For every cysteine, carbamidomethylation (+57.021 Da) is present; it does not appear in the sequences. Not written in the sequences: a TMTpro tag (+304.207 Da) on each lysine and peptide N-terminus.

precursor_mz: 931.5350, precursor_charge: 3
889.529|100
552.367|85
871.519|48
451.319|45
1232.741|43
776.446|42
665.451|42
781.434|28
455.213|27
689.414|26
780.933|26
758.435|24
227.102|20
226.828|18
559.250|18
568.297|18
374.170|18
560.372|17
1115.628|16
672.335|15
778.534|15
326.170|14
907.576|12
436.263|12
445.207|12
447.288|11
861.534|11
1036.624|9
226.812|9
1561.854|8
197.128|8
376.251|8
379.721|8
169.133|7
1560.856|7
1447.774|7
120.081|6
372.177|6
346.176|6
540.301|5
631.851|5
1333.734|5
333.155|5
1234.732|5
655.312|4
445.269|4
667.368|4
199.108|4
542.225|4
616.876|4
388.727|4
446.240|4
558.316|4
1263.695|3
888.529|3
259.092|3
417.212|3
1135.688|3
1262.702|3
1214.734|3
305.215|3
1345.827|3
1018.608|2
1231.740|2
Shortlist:
1. AALESLPEFANLPVEELITK (confidence 0.99)
Modified residues: only the fixed ones; Calculated mass: 2791.5868 Da; Mass error: -1.3 ppm; Intensity explained: 84%; Cleavage: one end was not made by the enzyme
Fragment assignments: 120.081: immonium F, 169.133: internal PV-28, 197.128: internal PV, 199.108: internal PE-28, 227.102: internal PE, 259.092: internal EE, 305.215: intact tag, 326.170: internal PVE, 333.155: internal FAN, 372.177: internal EEL, 374.170: internal PEF, 376.251: b1, 445.207: internal PEFA, 446.240: internal FANL, 447.288: b2, 451.319: y1, 455.213: internal PVEE, 552.367: y2, 559.250: internal PEFAN, 560.372: b3, 568.297: internal PVEEL, 616.876: y8^2, 665.451: y3, 672.335: internal PEFANL, 689.414: b4, 758.435: b5-18, 776.446: b5, 778.534: y4, 861.534: a6, 871.519: b6-18, 889.529: b6, 907.576: y5, 1018.608: y6-18, 1036.624: y6, 1115.628: b8, 1135.688: y7, 1214.734: y8-18, 1232.741: y8, 1262.702: b9, 1263.695: b9+i, 1333.734: b10, 1345.827: y9, 1447.774: b11, 1560.856: b12, 1561.854: b12+i

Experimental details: Peptides were generated by digestion with trypsin. The instrument used was Orbitrap Fusion Lumos.